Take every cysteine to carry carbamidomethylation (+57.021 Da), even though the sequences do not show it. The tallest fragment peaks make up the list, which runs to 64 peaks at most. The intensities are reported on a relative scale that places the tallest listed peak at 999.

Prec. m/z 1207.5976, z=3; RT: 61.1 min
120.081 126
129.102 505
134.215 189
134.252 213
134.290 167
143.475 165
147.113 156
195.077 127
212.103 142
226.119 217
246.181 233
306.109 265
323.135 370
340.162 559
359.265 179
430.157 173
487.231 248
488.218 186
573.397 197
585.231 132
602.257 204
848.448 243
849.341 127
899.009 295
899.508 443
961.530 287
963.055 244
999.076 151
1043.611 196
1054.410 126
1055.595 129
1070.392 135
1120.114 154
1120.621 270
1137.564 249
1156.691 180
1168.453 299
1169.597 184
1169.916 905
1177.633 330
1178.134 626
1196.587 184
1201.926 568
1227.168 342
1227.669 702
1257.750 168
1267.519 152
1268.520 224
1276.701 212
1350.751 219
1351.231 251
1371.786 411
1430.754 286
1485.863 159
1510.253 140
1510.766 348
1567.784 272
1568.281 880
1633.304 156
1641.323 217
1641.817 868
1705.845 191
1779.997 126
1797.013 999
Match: NPQFDCCFVVDENAKPSQINTLNNELTLIVK
Match confidence: very strong
Not ruled out: nothing close
PTMs: only the fixed ones | Calculated monoisotopic mass: 3619.7651 Da | Neutral mass: 3619.771 Da
Matched peaks: imm. F (120.081), y(1)-18 (129.102), y(1) (147.113), b(2)-17 (195.077), b(2) (212.103), int PQ (226.119), y(2) (246.181), b(3)-17 (323.135), b(3) (340.162), y(3) (359.265), int DENA (430.157), b(4) (487.231), int PQFD (488.218), y(5) (573.397), b(5)-17 (585.231), b(5) (602.257), y(16)^2+ (899.009), y(16)^2+ isotope (899.508), y(17)^2+ (963.055), y(9) (1043.611), y(19)^2+ (1055.595), y(20)^2+ (1120.114), y(20)^2+ isotope (1120.621), y(10) (1156.691), b(9) (1168.453), y(21)^2+ (1177.633), y(21)^2+ isotope (1178.134), prec-17^3+ (1201.926), y(22)^2+ (1227.168), y(22)^2+ isotope (1227.669), y(11) (1257.750), b(10) (1267.519), b(10) isotope (1268.520), y(23)^2+ (1276.701), y(12) (1371.786), y(26)^2+ (1510.253), y(26)^2+ isotope (1510.766), y(27)^2+ (1567.784), y(27)^2+ isotope (1568.281), y(28)^2+ (1641.323), y(16)-17 (1779.997), y(16) (1797.013)

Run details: Digestion of the proteins employed trypsin. The peptides were measured on Orbitrap Ascend.